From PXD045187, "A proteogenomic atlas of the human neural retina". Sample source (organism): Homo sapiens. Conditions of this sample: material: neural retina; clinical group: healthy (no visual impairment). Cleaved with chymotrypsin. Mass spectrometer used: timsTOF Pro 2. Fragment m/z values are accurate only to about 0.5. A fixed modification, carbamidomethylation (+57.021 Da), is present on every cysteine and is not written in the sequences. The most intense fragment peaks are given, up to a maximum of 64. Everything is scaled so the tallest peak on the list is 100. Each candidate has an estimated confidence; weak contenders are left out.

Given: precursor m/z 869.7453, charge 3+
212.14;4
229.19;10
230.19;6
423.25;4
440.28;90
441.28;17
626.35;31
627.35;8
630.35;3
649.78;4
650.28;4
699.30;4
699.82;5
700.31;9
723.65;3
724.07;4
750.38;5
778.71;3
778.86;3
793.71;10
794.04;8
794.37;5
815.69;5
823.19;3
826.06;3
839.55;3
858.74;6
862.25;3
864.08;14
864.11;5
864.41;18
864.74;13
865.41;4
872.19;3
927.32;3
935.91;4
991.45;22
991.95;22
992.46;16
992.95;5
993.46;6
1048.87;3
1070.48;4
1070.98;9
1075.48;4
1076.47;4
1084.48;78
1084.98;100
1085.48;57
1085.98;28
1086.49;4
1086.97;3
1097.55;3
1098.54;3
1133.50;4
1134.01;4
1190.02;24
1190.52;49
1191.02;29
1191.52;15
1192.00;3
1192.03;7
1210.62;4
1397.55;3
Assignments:
y2	229.19
y4	440.28
y5	626.35
y9	1097.55
y10	1210.62
b13++	649.78
b14	1397.55
b14++	699.30
b19++	991.95
b20++	1084.98
b22++	1190.52
b22+++	793.71
prec-H2O+++	864.08
Possible sequences: {"TDHSDAGADELGEVIKDDIWPNPL": "highly likely"}
Molecular formula: C113H171N29O42 | Calculated monoisotopic mass: 2606.2136 Da | Precursor error: +0.2 ppm | Share of listed intensity explained: 41% | Bond coverage: 6 of 23 | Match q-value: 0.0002 | Protein: Protein SET (SET, Q01105) | Species: Homo sapiens | Order not shown by the fragments: T1-E13, K16-I19, P21-N22, P23-L24